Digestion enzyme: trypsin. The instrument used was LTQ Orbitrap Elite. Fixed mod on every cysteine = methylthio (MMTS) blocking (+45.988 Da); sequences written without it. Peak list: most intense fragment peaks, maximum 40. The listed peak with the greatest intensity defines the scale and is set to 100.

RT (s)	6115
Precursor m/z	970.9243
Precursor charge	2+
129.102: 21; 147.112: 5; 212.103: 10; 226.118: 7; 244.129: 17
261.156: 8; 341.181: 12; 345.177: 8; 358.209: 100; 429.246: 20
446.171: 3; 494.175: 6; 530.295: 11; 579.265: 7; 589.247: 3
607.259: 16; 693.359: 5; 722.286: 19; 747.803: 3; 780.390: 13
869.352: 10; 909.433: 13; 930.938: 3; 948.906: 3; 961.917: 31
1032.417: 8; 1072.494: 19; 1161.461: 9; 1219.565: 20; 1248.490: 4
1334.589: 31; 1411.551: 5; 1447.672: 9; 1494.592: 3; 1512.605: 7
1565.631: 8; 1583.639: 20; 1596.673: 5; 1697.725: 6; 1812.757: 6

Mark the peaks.
147.11 (y1 +K), 261.16 (y2 +N), 358.21 (y3 +P), 429.25 (y4 +A), 530.30 (y5 +T), 693.36 (y6 +Y), 780.39 (y7 +S), 909.43 (y8 +E), 1072.49 (y9 +Y), 1219.57 (y10 +F), 1334.59 (y11 +D), 1447.67 (y12 +I), 1596.67 (y13 +C), 1697.73 (y14 +T), 1812.76 (y15 +D), 244.13 (b2 +KD), 345.18 (b3 +T), 494.18 (b4 +C), 607.26 (b5 +I), 722.29 (b6 +D), 869.35 (b7 +F), 1032.42 (b8 +Y), 1161.46 (b9 +E), 1248.49 (b10 +S), 1411.55 (b11 +Y), 1512.61 (b12 +T), 1583.64 (b13 +A), 129.10 (y1-H2O), 341.18 (y3-NH3), 226.12 (b2-H2O), 589.25 (b5-H2O), 1494.59 (b12-H2O), 747.80 (b12-H2O 2+), 1565.63 (b13-H2O), 579.27 (a5), 961.92 (precursor-H2O 2+), 212.10 (internal PN)

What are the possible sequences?
KDTCIDFYESYTAPNK
Confidence: 0.99

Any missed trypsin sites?
The count is 1, after K1.

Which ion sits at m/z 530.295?
You are looking at y5 at m/z 530.295, which corresponds to the last 5 residues (TAPNK), charge 1+.

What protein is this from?
Zinc metalloproteinase (HPBE_LOCUS23140, A0A183GKC3), residues 166 to 181; number of other genes with the same peptide: 2.